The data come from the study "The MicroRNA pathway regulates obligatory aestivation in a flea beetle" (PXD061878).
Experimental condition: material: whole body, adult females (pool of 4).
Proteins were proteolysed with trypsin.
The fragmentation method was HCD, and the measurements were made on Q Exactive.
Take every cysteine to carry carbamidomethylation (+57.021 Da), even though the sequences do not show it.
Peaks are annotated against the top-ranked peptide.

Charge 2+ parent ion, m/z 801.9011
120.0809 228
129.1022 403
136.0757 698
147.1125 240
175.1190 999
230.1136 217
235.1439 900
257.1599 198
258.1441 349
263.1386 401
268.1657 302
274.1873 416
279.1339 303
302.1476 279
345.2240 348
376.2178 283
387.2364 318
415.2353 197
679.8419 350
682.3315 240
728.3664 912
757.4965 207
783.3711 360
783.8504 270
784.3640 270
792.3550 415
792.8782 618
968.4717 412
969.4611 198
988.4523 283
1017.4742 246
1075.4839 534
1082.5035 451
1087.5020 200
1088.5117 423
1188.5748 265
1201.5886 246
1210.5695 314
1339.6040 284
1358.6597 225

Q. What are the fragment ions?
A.
* 728.3664 = y13(2+)
* 1075.4839 = y9
* 129.1022 = y1-H2O
* 679.8419 = y12(2+)
* 258.1441 = y2-NH3
* 387.2364 = a4
* 1210.5695 = b11-NH3
* 268.1657 = internal PGL
* 988.4523 = y8
* 376.2178 = y3
* 302.1476 = b3
* 1188.5748 = y10
* 147.1125 = y1
* 120.0809 = imm(F)
* 1358.6597 = y12
* 257.1599 = y2-H2O
* 415.2353 = b4

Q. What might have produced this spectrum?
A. FPGLLSHQESMTQK
Confidence: 0.99

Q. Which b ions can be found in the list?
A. b3 and b4.

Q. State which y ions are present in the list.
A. y1, y3, y8, y9, y10, y12 and y13.

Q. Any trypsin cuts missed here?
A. None were missed.

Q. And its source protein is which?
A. Large ribosomal subunit protein uL1 (PSYICH_LOCUS5206, A0A9P0GC22), residues 134 to 147.